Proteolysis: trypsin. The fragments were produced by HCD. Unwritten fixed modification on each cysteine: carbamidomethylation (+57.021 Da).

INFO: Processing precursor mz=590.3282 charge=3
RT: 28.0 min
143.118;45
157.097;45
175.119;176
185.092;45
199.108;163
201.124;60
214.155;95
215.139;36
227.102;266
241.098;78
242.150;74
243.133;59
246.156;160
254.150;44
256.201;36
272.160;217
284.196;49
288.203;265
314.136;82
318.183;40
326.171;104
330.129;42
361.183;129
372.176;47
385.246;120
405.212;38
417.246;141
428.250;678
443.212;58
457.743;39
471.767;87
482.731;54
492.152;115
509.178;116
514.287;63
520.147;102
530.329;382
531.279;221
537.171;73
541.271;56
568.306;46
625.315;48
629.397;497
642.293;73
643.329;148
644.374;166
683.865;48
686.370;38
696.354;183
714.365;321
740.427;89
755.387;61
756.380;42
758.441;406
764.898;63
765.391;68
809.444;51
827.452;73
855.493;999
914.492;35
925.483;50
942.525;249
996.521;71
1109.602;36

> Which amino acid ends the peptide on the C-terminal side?
Arginine (R)

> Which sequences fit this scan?
[Acetyl]-TKLEEALSPEVLELR, 99%

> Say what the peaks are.
175.119 (y1), 288.203 (y2), 417.246 (y3), 530.329 (y4), 629.397 (y5), 758.441 (y6), 855.493 (y7), 428.250 (y7++), 942.525 (y8), 471.767 (y8++), 272.160 (b2), 385.246 (b3), 514.287 (b4), 643.329 (b5), 714.365 (b6), 827.452 (b7), 457.743 (b8++), 740.427 (y6-H2O), 683.865 (y12-H2O++), 254.150 (b2-H2O), 625.315 (b5-H2O), 696.354 (b6-H2O), 809.444 (b7-H2O), 686.370 (a6), 157.097 (internal SP-CO), 185.092 (internal SP), 199.108 (internal PE-CO), 201.124 (internal LS), 215.139 (internal LE-CO), 227.102 (internal PE), 243.133 (internal LE), 314.136 (internal SPE), 326.171 (internal PEV), 330.129 (internal EEA), 372.176 (internal LEE), 443.212 (internal LEEA)

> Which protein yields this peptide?
BolA-like protein 1 (BOLA1, Q9Y3E2), residues 38 to 52.

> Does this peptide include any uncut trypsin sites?
The peptide has 1, after K2.

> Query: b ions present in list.
b2, b3, b4, b5, b6, b7 and b8.